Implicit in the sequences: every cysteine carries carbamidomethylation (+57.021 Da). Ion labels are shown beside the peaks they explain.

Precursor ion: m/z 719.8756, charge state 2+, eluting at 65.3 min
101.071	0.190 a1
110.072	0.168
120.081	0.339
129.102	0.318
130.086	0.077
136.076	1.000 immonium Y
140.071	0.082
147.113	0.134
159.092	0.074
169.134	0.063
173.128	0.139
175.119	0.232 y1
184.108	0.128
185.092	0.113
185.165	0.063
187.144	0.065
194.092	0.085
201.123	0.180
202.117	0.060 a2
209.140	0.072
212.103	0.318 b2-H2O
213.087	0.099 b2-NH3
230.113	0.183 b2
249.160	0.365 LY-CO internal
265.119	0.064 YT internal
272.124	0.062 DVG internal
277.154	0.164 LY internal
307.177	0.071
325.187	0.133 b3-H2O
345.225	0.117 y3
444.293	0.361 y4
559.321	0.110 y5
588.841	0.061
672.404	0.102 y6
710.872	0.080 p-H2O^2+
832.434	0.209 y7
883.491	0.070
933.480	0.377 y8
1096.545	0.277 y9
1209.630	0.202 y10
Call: QTLYTCLDVGLR (confidence 99%)
Chemical formula: C62H103N17O20S
Calculated monoisotopic mass: 1437.7286 Da
Share of listed intensity explained: 67%
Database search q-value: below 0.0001
Protein match: Valine--tRNA ligase (VARS1, P26640)
Location: 1047-1058
Order taken from the database: Q1-T2, G10-L11

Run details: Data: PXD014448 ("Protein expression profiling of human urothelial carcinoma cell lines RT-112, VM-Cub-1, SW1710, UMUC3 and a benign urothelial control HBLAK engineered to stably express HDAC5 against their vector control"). The specimen is from Homo sapiens. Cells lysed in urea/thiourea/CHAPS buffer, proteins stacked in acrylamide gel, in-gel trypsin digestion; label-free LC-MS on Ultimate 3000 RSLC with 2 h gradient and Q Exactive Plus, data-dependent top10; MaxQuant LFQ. Protease: trypsin. Spectra were acquired by HCD fragmentation.